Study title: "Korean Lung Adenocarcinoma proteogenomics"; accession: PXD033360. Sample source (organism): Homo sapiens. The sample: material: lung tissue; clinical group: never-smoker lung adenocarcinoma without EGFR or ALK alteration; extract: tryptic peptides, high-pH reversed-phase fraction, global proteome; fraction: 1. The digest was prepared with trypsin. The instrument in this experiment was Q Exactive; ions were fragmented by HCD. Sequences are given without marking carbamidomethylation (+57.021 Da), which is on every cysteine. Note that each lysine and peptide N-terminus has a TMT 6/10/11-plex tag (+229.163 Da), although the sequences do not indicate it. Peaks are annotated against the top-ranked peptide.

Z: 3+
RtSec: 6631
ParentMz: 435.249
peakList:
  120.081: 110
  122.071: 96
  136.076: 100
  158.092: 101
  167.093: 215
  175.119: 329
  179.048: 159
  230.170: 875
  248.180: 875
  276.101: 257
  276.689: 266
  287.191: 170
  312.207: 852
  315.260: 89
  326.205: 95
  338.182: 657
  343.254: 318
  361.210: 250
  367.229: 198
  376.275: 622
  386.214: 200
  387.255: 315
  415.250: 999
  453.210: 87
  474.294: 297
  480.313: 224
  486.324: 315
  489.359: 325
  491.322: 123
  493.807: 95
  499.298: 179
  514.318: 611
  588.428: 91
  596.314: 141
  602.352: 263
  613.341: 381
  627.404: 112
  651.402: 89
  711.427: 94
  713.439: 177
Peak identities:
| m/z | ion |
|---|---|
| 175.119 | y1+ |
| 287.191 | b1+ |
| 415.250 | b2+ |
| 514.318 | b3+ |
| 627.404 | b4+ |
| 158.092 | y1-NH3+ |
| 386.214 | y3-CH4SO+ |
| 499.298 | y4-CH4SO+ |
| 613.341 | y5-CH4SO+ |
| 387.255 | a2+ |
| 486.324 | a3+ |
| 230.170 | intact tag |
Putative peptide: GQVLNIQM(ox)R (0.98)
Cleavages seen: 5 of 8 | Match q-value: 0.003 | Species: Homo sapiens | Measured neutral mass: 1302.725 Da